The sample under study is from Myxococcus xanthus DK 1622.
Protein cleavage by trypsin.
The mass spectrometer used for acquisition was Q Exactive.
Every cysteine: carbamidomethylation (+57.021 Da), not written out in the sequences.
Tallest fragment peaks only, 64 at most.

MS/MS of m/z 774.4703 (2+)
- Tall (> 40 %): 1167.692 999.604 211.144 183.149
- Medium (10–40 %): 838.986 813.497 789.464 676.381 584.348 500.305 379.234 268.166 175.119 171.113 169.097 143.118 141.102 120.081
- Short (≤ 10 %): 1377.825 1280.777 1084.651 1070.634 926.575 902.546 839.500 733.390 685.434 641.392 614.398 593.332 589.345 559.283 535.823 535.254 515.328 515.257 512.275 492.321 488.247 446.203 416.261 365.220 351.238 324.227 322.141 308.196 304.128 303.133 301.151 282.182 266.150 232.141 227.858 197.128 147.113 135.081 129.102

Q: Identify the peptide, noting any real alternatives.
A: AVPLPAPLLSMLLGR
Assignment confidence: 99%

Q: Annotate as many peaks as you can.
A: 175.119 = y1 | 232.141 = y2 | 589.345 = y5 | 676.381 = y6 | 789.464 = y7 | 902.546 = y8 | 999.604 = y9 | 500.305 = y9++ | 1070.634 = y10 | 535.823 = y10++ | 1167.692 = y11 | 584.348 = y11++ | 1280.777 = y12 | 1377.825 = y13 | 171.113 = b2 | 268.166 = b3 | 143.118 = a2 | 141.102 = internal PA-CO | 169.097 = internal PA | 183.149 = internal PL-CO | 197.128 = internal VP | 211.144 = internal PL | 266.150 = internal PAP | 282.182 = internal LPA | 308.196 = internal PLP | 324.227 = internal PLL | 379.234 = internal PLPA | 492.321 = internal PAPLL

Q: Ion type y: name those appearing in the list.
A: y1, y2, y5, y6, y7, y8, y9, y10, y11, y12 and y13.

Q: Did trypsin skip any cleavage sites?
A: No site was missed.

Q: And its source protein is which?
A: NAD-dependent epimerase/dehydratase domain-containing protein (MXAN_1595, Q1DBX6), residues 243 to 257.

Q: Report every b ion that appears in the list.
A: b2 and b3.